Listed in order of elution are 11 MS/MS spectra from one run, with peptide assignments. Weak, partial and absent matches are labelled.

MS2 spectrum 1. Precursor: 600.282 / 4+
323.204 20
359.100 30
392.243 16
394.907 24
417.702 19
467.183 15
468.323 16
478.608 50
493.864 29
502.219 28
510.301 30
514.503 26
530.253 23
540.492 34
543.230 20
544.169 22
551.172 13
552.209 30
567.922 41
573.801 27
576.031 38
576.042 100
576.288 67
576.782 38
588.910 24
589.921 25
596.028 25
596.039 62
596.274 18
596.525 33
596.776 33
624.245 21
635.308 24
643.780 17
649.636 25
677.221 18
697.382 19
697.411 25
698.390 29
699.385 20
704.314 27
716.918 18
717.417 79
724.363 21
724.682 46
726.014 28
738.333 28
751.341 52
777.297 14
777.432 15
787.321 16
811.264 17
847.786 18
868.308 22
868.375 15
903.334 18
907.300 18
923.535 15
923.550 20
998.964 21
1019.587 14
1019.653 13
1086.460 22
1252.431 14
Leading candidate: no reliable match

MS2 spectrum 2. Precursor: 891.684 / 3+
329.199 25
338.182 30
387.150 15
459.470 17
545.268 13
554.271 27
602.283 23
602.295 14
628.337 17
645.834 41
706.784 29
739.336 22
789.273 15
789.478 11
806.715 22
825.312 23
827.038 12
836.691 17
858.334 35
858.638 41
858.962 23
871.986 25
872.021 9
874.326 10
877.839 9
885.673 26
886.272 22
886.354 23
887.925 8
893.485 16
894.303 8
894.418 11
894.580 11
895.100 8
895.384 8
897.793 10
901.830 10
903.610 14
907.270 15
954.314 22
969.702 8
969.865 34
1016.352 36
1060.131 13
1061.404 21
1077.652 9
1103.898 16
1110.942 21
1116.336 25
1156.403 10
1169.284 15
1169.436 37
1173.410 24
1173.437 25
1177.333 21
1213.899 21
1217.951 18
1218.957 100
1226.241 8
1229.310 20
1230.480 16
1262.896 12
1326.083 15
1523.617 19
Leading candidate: THVESC[Carbamidomethyl]C[Carbamidomethyl]EETY[Phospho]ETLDHGSEPGR
Confidence: 80%
Other contenders: THVESC[Carbamidomethyl]C[Carbamidomethyl]EETYET[Phospho]LDHGSEPGR 5%
Protein: Protein PRR14L (PRR14L, Q5THK1)
Matched peaks (first sequence):
329.199	y3
338.182	b3
545.268	y5
602.295	y6
739.336	y7
874.326	b7
885.673	parent-H2O³⁺
1103.898	y18²⁺
1217.951	y20²⁺
1523.617	y13-H2O

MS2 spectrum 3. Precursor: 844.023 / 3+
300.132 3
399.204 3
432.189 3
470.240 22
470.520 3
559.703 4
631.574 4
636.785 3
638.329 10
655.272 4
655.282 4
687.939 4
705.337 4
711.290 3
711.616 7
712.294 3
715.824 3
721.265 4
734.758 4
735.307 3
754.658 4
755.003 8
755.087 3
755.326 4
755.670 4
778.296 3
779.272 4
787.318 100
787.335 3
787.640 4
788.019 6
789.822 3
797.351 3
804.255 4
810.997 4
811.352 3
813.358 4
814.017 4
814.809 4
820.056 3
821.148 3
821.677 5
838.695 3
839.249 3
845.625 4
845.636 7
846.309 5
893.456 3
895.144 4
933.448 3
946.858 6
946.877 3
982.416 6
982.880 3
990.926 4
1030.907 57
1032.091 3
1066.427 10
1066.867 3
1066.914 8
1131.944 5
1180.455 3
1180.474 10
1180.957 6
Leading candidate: AVPMAPAPASPGSSNDSS[Phospho]ARS[Phospho]QER
Confidence: 20%
Other contenders: AVPMAPAPASPGSSNDS[Phospho]SARS[Phospho]QER 20%; AVPMAPAPASPGSSNDS[Phospho]S[Phospho]ARSQER 10%; AVPMAPAPASPGS[Phospho]SNDSSARS[Phospho]QER 10%; other 40%
Matched peaks (first sequence):
399.204	b4
470.240	b5
638.329	b7
755.326	y5
787.318	y22³⁺
811.352	parent-H3PO4³⁺
893.456	b10
946.858	y17²⁺
982.416	y8-H3PO4
1030.907	y19²⁺
1066.427	y20²⁺
1131.944	y21²⁺
1180.474	y22²⁺

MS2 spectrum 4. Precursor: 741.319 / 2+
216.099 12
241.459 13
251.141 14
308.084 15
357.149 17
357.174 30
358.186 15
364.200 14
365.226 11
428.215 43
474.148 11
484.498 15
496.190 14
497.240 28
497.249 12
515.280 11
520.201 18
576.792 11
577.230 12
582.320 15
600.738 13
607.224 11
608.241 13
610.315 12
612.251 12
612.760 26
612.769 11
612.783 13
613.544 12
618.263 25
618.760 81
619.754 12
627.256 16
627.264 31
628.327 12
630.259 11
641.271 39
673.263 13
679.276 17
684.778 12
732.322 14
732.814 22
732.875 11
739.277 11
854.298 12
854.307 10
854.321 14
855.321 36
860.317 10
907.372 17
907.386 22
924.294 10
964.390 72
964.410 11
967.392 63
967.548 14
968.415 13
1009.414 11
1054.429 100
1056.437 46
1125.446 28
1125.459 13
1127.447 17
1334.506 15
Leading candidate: IDQASLDY[Phospho]SYAR
Confidence: 80%
Other contenders: IDQASLDYSY[Phospho]AR 15%
Protein: RAB6-interacting golgin (GORAB, Q5T7V8)
Matched peaks (first sequence):
357.174	b3
428.215	b4
497.240	b5-H2O
610.315	b6-H2O
618.263	y10-H2O²⁺
627.264	y10²⁺
628.327	b6
684.778	y11²⁺
732.322	parent-H2O²⁺
732.814	parent-NH3²⁺
739.277	y5
854.307	y6
967.392	y7
1054.429	y8
1125.459	y9

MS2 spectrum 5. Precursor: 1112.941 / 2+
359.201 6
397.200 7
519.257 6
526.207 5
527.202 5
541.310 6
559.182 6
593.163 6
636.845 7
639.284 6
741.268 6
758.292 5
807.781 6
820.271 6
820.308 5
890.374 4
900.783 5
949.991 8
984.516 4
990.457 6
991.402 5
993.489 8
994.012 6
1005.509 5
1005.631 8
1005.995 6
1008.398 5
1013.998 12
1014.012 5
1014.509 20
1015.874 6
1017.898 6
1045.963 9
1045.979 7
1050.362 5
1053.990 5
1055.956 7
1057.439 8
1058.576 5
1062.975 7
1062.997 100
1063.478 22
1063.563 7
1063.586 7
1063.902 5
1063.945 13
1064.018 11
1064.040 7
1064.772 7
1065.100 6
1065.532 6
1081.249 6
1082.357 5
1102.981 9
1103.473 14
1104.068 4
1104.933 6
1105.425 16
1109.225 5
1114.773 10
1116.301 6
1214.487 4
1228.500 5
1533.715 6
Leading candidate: QDDSPSGASYGQDYDLS[Phospho]PSR
Confidence: 80%
Other contenders: QDDSPSGASYGQDYDLSPS[Phospho]R 10%
Protein: Cyclin-dependent kinase 12 (CDK12, Q9NYV4)
Matched peaks (first sequence):
359.201	y3
526.207	y4
541.310	y5-H3PO4
639.284	y5
741.268	b8-NH3
758.292	b8
890.374	y16²⁺
991.402	y18²⁺
1008.398	b10
1063.945	parent-H3PO4²⁺

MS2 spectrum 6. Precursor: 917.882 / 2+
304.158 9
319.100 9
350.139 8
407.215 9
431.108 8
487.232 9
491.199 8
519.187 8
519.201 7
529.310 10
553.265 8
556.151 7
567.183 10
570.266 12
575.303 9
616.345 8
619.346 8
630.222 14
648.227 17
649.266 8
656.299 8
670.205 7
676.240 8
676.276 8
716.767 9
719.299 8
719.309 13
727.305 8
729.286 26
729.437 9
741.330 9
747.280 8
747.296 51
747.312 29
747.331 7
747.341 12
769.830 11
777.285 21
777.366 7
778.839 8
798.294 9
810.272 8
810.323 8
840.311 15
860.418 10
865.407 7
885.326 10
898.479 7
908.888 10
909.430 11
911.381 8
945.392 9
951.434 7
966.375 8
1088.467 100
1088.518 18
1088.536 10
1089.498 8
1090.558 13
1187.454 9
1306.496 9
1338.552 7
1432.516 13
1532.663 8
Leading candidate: AC[Carbamidomethyl]ASEEVPTLTY[Phospho]EER
Confidence: 98%
Protein: Leucine-zipper-like transcriptional regulator 1 (LZTR1, Q8N653)
Matched peaks:
304.158	y2
519.187	b5
630.222	b6-H2O
648.227	b6
676.240	y4
719.299	a7
729.286	b7-H2O
747.296	b7
777.285	y5
908.888	parent-H2O²⁺
945.392	b9
1088.467	y8
1532.663	y12

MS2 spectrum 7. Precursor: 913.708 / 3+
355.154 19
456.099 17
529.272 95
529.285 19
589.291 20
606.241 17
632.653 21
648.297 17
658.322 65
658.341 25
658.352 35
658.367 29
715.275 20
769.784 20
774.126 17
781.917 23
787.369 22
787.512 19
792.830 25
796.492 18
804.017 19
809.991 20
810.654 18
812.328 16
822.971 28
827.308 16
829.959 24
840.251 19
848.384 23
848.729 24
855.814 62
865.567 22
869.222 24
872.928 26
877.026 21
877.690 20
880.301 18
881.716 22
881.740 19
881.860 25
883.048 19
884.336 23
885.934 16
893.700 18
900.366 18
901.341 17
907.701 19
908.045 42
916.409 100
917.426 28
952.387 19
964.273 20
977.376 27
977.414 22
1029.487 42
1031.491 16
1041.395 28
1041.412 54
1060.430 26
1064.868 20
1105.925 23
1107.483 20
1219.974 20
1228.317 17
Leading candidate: LESTARPSES[Phospho]S[Phospho]EEFLEEEPEQR
Confidence: 30%
Other contenders: LESTARPS[Phospho]ESS[Phospho]EEFLEEEPEQR 25%; LESTARPS[Phospho]ES[Phospho]SEEFLEEEPEQR 25%; other 20%
Matched peaks (first sequence):
529.272	y4
658.322	y5
658.352	b6
787.369	y6
855.814	b14²⁺
900.366	y14-H3PO4²⁺
907.701	parent-H2O³⁺
908.045	parent-NH3³⁺
916.409	y7
1029.487	y8
1041.395	b17²⁺
1105.925	b18²⁺

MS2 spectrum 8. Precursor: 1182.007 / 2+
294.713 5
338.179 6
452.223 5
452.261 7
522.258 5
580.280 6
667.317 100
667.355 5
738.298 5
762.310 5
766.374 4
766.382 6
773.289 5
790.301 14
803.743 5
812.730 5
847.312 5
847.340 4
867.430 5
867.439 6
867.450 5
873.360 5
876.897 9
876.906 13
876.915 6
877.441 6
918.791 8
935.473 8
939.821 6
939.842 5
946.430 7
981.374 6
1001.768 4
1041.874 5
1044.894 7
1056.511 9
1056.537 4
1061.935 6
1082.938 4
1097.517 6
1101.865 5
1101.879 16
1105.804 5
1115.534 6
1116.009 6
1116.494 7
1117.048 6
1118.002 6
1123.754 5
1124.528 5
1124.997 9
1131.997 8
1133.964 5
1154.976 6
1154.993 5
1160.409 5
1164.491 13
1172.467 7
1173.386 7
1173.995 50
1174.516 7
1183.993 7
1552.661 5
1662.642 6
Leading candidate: QIDSS[Phospho]PVGGETDETTVSQNYR
Confidence: 65%
Other contenders: QIDS[Phospho]SPVGGETDETTVSQNYR 25%
Protein: Protein transport protein Sec16A (SEC16A, O15027)
Matched peaks (first sequence):
338.179	y2
452.223	y3
580.280	y4
667.317	y5
766.374	b8-H3PO4
766.382	y6
790.301	b7-NH3
847.312	b8-NH3
867.430	y7
876.906	y16²⁺
1097.517	y9

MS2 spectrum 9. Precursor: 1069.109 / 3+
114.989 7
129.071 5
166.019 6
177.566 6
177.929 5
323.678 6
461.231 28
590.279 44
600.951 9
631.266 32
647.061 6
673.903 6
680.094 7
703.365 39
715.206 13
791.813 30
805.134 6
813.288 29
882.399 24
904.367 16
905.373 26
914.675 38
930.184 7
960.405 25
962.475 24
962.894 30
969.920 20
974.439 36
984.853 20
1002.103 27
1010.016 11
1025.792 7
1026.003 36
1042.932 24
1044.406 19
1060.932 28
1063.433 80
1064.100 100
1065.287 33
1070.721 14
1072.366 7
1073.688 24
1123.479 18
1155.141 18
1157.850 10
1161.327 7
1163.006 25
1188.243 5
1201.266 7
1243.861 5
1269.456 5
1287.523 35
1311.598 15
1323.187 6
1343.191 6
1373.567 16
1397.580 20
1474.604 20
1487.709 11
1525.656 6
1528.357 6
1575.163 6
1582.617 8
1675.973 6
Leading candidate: YC[Carbamidomethyl]GHLY[Phospho]GLGSGSSYVQNGTGNAYEEEANK
Confidence: 90%
Protein: CCR4-NOT transcription complex subunit 7 (CNOT7, Q9UIV1)
Matched peaks:
461.231	y4
590.279	y5
631.266	b5
791.813	b14²⁺
882.399	y7
905.373	b16²⁺
1044.406	b8
1060.932	b20-H2O²⁺
1063.433	parent-NH3³⁺
1582.617	b14

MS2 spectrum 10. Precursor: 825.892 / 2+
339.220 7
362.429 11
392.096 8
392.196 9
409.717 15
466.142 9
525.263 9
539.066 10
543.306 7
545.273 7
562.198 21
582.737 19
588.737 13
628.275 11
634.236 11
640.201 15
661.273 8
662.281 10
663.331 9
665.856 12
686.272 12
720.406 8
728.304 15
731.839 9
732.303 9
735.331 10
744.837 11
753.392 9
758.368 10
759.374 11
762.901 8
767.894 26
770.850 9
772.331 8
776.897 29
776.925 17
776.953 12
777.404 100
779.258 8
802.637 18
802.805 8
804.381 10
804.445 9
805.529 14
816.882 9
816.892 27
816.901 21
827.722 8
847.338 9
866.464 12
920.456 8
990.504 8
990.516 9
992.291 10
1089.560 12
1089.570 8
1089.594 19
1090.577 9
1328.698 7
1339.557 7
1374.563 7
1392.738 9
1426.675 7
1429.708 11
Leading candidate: HSS[Phospho]GIVADLSEQSLK
Confidence: 80%
Other contenders: HS[Phospho]SGIVADLSEQSLK 10%
Protein: Protein phosphatase 1 regulatory subunit 7 (PPP1R7, Q15435)
Matched peaks (first sequence):
392.096	b3
562.198	b5
661.273	b6
732.303	b7
776.897	parent-H3PO4²⁺
804.445	y7
816.882	parent-H2O²⁺
847.338	b8
990.516	y9
1089.570	y10
1090.577	y10 M+1
1328.698	y13-H3PO4
1374.563	b13-NH3
1426.675	y13

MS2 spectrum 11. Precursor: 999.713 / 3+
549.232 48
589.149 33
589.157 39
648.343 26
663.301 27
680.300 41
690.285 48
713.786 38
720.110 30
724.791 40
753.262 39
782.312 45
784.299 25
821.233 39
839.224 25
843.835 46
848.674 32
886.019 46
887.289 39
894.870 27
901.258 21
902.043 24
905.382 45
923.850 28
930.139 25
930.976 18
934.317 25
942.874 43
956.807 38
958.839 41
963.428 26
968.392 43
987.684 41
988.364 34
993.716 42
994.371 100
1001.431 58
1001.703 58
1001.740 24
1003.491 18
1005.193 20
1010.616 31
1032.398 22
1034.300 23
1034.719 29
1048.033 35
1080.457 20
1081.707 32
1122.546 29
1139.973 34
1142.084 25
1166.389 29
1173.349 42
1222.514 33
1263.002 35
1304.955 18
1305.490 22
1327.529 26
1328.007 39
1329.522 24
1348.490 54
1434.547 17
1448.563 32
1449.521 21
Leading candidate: TY[Phospho]EDMTLEELEDHEDEFNEEDER
Confidence: 90%
Protein: Phosducin-like protein 3 (PDCL3, Q9H2J4)
Matched peaks:
589.157	b4
724.791	y11²⁺
821.233	b6
934.317	b7
993.716	parent-H2O³⁺
1032.398	y16²⁺
1305.490	b10
1434.547	b11
1448.563	y11

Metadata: The sample was sourced from Homo sapiens. Sample conditions: strain: HEK293T; material: cell lysate; extract: TiO2 phosphopeptide enrichment. Peptides were generated by digestion with trypsin.